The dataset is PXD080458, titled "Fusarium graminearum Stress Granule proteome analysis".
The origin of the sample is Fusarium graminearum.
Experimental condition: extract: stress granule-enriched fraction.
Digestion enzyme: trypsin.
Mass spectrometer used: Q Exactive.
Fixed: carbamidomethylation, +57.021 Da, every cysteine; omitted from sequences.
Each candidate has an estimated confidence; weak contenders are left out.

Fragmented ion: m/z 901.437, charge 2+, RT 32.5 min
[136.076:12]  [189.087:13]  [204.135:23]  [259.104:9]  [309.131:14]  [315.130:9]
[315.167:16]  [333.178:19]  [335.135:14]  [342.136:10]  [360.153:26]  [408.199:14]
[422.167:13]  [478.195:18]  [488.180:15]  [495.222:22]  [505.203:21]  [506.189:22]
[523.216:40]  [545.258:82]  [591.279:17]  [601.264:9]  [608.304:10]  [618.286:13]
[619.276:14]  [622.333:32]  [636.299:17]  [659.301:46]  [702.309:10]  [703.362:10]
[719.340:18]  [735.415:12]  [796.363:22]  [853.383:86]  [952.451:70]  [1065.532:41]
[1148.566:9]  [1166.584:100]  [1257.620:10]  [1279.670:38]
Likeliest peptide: TSGNYITIVGHNPDEGK
P(correct): 0.99
Formula: C77H120N22O28
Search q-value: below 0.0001
Protein match: Uncharacterized protein (FUG_LOCUS245058, A0A679NLN3)
Protein positions: 129-145
Organism: Gibberella zeae
Measured neutral mass: 1800.859 Da
Order taken from the database: T1-S2, G3-N4, P13-D14, G16-K17
Ion assignments: 136.076 (immonium Y) | 189.087 (b2) | 204.135 (y2) | 259.104 (internal-SGN) | 309.131 (internal-GHN) | 315.167 (y3-H2O) | 333.178 (y3) | 335.135 (internal-GNY) | 360.153 (b4) | 408.199 (internal-VGHN) | 422.167 (internal-SGNY) | 495.222 (a5) | 505.203 (b5-H2O) | 506.189 (b5-NH3) | 523.216 (b5) | 545.258 (y5) | 608.304 (a6) | 618.286 (b6-H2O) | 619.276 (b6-NH3) | 636.299 (b6) | 659.301 (y6) | 719.340 (b7-H2O) | 796.363 (y7) | 853.383 (y8) | 952.451 (y9) | 1065.532 (y10) | 1148.566 (y11-H2O) | 1166.584 (y11) | 1257.620 (b12) | 1279.670 (y12)